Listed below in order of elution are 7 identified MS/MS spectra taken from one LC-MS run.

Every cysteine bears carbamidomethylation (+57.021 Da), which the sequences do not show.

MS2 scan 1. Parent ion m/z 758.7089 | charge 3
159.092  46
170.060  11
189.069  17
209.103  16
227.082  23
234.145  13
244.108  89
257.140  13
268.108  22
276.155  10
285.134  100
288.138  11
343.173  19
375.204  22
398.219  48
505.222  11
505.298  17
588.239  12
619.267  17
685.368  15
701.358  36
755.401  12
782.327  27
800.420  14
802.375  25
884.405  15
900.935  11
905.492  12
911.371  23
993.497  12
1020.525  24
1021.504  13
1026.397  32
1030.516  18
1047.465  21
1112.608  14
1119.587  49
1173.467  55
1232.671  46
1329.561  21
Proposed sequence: RQM(ox)ASFFYPVTEVPTEAAGR with an M+1 precursor
Reliability: fairly high
PTMs: oxidation on M3 | Formula: C101H153N27O31S | Precursor neutral mass: 2273.105 Da (M+1 peak) | Residues whose order the peaks leave open: R1-F7, P9-V10, T11-E12, P14-A18, G19-R20
Interpreted peaks: {"701.36": "y7", "800.42": "y8 +V", "1030.52": "y10 +TE", "884.41": "b7", "1047.47": "b8 +Y", "1021.50": "b18++"}

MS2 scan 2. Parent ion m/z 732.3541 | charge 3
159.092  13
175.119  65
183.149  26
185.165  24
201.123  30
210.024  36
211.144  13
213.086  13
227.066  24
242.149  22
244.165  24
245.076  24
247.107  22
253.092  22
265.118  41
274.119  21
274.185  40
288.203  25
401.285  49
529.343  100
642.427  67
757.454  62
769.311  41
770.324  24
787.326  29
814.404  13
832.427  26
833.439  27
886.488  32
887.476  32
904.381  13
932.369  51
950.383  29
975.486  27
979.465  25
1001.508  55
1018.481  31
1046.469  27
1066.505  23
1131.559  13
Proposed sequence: EYLEHDYLEDEDIQIIR with an M+2 precursor
Reliability: high
PTMs: none | Formula: C97H145N23O35 | Precursor neutral mass: 2194.040 Da (M+2 peak) | Residues whose order the peaks leave open: E1-D6, L8-E9
Interpreted peaks: {"175.12": "y1 +R", "288.20": "y2 +I", "401.29": "y3 +I", "529.34": "y4 +Q", "642.43": "y5 +I", "757.45": "y6 +D", "886.49": "y7 +E", "1001.51": "y8 +D", "787.33": "b6", "950.38": "b7 +Y", "769.31": "b6-H2O", "932.37": "b7-H2O", "265.12": "a2", "227.07": "int ED-H2O", "242.15": "int IQ", "245.08": "int ED", "253.09": "int HD"}

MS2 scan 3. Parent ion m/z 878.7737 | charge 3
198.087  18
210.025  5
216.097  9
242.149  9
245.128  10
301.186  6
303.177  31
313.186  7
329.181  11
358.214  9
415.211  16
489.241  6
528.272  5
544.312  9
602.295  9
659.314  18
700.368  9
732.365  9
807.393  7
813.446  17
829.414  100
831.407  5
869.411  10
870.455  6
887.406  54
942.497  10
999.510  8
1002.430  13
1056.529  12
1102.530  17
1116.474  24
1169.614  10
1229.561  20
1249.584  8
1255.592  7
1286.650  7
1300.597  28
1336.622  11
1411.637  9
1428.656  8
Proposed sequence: KASEAAAAIGEGLQSFCIPGSVADQR with an M+1 precursor
Reliability: high
PTMs: only the fixed ones | Formula: C111H181N33O39S | Precursor neutral mass: 2633.299 Da (M+1 peak) | Residues whose order the peaks leave open: K1-A8, G10-E11, S15-F16, G20-V22, A23-D24, Q25-R26
Interpreted peaks: {"303.18": "y2 +QR", "489.24": "y4 +AD", "732.37": "y7 +GSV", "829.41": "y8 +P", "415.21": "y8++", "942.50": "y9 +I", "1102.53": "y10 +C", "1336.62": "y12 +SF", "700.37": "b8", "813.45": "b9 +I", "999.51": "b11 +GE", "1056.53": "b12 +G", "1169.61": "b13 +L", "198.09": "int QS-H2O", "216.10": "int QS", "242.15": "int LQ", "313.19": "int AAIG", "329.18": "int LQS"}

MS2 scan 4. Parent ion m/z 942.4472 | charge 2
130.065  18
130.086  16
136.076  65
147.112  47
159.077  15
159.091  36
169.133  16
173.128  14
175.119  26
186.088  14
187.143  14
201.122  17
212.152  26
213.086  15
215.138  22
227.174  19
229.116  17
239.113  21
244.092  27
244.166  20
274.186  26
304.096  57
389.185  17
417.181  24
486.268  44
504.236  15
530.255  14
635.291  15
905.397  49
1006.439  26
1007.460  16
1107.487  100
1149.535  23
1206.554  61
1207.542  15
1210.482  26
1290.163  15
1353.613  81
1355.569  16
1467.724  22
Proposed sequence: GMDIIFVTTANTDEEAR with an M+1 precursor
Reliability: high
PTMs: none | Formula: C79H127N21O30S | Precursor neutral mass: 1882.880 Da (M+1 peak) | Residues whose order the peaks leave open: G1-D3, A10-D13, E14-A16
Interpreted peaks: {"175.12": "y1 +R", "504.24": "y4 +EEA", "905.40": "y8", "1006.44": "y9 +T", "1107.49": "y10 +T", "1206.55": "y11 +V", "1353.61": "y12 +F", "304.10": "b3 +GMD", "417.18": "b4 +I", "530.26": "b5 +I", "389.19": "a4", "173.13": "int VT-CO", "186.09": "int AN", "201.12": "int VT", "227.17": "int II", "229.12": "int DI"}

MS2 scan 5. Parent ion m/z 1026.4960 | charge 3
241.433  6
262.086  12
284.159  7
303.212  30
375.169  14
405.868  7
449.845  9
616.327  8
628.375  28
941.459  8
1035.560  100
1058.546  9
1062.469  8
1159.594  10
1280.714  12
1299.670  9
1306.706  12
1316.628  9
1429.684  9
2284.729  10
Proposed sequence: TCLACQTQVEDGMYIASLPFYPIDKR with an M+1 precursor
Reliability: fairly high
PTMs: only the fixed ones | Formula: C135H210N34O42S3 | Precursor neutral mass: 3076.466 Da (M+1 peak) | Residues whose order the peaks leave open: T1-C2, A4-V9, E10-I15, A16-L18, P19-Y21, P22-D24, K25-R26
Interpreted peaks: {"303.21": "y2 +KR", "628.38": "y5 +PID", "1035.56": "y8 +PFY", "1306.71": "y11 +ASL", "262.09": "b2 +TC", "375.17": "b3 +L", "1062.47": "b9"}

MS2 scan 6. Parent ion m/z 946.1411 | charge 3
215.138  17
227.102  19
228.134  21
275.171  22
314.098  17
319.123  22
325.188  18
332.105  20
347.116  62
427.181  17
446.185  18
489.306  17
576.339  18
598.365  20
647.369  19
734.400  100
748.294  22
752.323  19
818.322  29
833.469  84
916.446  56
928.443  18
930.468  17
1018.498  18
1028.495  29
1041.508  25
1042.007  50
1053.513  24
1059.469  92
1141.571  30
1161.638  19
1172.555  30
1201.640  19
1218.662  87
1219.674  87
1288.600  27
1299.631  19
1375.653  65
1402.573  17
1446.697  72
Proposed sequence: SNNHMYAQIIDDTIGNTLVSASTLQK with an M+2 precursor
Reliability: fairly high
PTMs: none | Formula: C120H196N34O43S | Precursor neutral mass: 2835.401 Da (M+2 peak) | Residues whose order the peaks leave open: S1-A7, Q8-I9, D11-T13, N16-L18, T23-L24, Q25-K26
Interpreted peaks: {"275.17": "y2 +QK", "489.31": "y4 +TL", "576.34": "y5 +S", "647.37": "y6 +A", "734.40": "y7 +S", "833.47": "y8 +V", "1161.64": "y11 +NTL", "1218.66": "y12 +G", "818.32": "b7", "1059.47": "b9 +QI", "1172.56": "b10 +I", "752.32": "b13++ +DDT", "1201.64": "y12-NH3", "1042.01": "b19-H2O++", "215.14": "int TI", "314.10": "int DDT-H2O", "332.11": "int DDT", "1219.67": "y12 13C"}

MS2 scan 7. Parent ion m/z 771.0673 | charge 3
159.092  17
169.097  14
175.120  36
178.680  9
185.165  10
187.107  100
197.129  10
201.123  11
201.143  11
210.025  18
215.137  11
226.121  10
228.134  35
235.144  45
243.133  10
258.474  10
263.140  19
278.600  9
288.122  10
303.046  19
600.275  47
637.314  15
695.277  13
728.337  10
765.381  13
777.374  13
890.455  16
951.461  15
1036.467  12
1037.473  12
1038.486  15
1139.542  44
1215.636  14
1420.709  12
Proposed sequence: YVITDALNPAITSSVQWFER with an M+1 precursor
Reliability: fairly high
PTMs: none | Formula: C106H160N26O32 | Precursor neutral mass: 2310.180 Da (M+1 peak) | Residues whose order the peaks leave open: Y1-V2, I3-N8, P9-I11, S14-V15, F18-E19
Interpreted peaks: {"175.12": "y1 +R", "226.12": "y3++ +FE", "637.31": "y4 +W", "765.38": "y5 +Q", "951.46": "y7 +SV", "1038.49": "y8 +S", "1139.54": "y9 +T", "1420.71": "y12 +PAI", "263.14": "b2 +YV", "890.46": "b8", "235.14": "a2", "159.09": "immonium W"}

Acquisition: enzyme=trypsin. Data acquired on Q Exactive HF.